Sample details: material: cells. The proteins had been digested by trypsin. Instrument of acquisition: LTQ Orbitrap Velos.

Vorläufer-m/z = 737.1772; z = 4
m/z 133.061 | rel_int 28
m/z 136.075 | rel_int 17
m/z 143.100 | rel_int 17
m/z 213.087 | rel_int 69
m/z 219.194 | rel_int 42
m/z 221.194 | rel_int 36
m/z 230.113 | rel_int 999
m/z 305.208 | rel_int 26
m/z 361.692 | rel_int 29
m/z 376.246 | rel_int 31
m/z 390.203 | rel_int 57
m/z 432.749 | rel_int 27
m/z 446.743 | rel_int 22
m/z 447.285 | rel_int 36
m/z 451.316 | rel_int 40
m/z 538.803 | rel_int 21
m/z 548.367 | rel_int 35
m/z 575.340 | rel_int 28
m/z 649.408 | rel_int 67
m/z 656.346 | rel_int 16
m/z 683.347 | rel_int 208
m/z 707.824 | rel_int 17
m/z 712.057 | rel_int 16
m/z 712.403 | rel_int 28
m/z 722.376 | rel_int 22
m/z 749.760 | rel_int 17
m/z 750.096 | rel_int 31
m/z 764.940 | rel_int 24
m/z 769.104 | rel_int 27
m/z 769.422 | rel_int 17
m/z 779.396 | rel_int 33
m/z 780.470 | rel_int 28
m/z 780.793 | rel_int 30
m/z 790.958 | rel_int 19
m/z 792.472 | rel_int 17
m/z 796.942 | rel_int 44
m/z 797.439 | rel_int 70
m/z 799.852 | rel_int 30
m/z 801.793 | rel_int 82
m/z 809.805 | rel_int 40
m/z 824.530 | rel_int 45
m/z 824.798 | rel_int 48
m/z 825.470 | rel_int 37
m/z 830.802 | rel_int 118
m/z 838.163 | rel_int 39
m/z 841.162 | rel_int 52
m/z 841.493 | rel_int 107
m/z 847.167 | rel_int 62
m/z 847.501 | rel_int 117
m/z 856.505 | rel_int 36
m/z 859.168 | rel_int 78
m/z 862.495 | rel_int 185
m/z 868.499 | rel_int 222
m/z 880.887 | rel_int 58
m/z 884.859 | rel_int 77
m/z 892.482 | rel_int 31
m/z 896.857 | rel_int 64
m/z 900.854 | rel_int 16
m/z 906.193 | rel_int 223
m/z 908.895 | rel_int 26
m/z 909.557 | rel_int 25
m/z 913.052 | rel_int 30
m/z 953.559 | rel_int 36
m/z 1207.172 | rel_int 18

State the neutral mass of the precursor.
Evaluating 4 × (m/z − 1.00728) gives 2944.680 Da.

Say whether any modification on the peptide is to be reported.
Yes, this peptide has an iTRAQ 8-plex tag on the N-terminus, oxidation on M4, oxidation on M10 and an iTRAQ 8-plex tag on K14.

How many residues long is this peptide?
It has 22 residues.

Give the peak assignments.
y1 (133.061); y2-NH3 (213.087); y2 (230.113); b1 (376.246); b2 (447.285); b3 (575.340); b14 3+ (712.057); b4 (722.376); b15 3+ (749.760); b15 3+ isotope (750.096); b5 (779.396); b17 3+ (801.793); b18 3+ (830.802); b19 3+ (868.499); b6 (892.482); b20 3+ (906.193)

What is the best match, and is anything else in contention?
1. (+304.21)-AAQM(+15.99)GILALM(+15.99)VHEK(+304.21)LGVSLIPN (confident)

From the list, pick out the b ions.
b1, b2, b3, b4, b5, b6, b14, b15, b17, b18, b19 and b20.

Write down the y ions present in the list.
y1 and y2.

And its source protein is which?
Fucoxanthin-chlorophyll a-c binding protein F, chloroplastic (FCPF, Q41094), residues 176 to 197 (shared; other genes: 1).